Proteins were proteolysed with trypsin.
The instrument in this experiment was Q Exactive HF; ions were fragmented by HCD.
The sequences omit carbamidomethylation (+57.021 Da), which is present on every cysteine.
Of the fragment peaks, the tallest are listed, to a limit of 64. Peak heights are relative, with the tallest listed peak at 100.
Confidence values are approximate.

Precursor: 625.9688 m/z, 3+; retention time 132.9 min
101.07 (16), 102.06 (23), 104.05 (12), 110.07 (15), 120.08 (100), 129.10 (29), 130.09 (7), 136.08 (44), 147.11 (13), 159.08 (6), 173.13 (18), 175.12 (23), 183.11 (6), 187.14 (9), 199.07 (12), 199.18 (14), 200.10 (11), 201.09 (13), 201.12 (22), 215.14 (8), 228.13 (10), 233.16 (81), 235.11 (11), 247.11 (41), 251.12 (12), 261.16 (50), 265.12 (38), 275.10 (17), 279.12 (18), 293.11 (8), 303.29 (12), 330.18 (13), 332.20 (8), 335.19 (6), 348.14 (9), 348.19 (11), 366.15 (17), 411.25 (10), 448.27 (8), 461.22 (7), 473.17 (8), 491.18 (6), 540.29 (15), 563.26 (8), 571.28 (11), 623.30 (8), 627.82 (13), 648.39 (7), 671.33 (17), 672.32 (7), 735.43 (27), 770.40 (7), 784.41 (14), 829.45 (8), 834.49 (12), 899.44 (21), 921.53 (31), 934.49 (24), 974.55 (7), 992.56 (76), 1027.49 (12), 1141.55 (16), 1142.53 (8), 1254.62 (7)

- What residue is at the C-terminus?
  The residue is arginine (R).

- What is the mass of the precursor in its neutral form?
  1874.885 Da [(m/z − 1.00728) × 3].

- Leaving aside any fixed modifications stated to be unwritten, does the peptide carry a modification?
  No reportable modification.

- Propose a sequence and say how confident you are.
  EYESILNQDLMEHVR (0.99)

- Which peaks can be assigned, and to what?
  immonium Q	101.07
a1	102.06
immonium M	104.05
immonium H	110.07
immonium Y	136.08
y1	175.12
a2	265.12
b2-H2O	275.10
b2	293.11
y3	411.25
b4-H2O	491.18
y4	540.29
y9²⁺	571.28
y10²⁺	627.82
y5	671.33
y6	784.41
y7	899.44
y8	1027.49
y9	1141.55
y10	1254.62
Further peaks fit a co-eluting peptide: FLASVSTVLTSK [z=2] - y1 147.11, b2 261.16, b3 332.20, y3 335.19, y4 448.27, y6 648.39, y7 735.43, y8 834.49, y9 921.53, y10 992.56